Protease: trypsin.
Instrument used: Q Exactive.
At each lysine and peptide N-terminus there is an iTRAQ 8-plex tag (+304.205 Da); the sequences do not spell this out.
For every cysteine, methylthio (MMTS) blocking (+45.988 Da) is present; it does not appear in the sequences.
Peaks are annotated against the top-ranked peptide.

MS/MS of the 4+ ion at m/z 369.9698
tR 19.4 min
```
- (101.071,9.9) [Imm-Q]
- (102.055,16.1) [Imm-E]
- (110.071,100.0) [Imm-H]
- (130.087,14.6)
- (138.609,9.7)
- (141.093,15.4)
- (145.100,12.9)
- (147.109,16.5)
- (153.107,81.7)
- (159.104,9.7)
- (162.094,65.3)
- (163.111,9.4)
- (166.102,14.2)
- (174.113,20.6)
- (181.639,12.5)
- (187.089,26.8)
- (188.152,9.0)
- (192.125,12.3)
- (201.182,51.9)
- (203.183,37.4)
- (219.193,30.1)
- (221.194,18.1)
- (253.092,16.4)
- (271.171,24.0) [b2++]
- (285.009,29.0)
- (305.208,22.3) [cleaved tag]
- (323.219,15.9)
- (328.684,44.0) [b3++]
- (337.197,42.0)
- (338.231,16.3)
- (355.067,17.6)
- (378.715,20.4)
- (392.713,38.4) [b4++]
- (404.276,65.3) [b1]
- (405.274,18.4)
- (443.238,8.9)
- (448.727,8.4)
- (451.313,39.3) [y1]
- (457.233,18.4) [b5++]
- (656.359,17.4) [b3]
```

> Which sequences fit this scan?
VHDQEIK
Conf.: high, 99%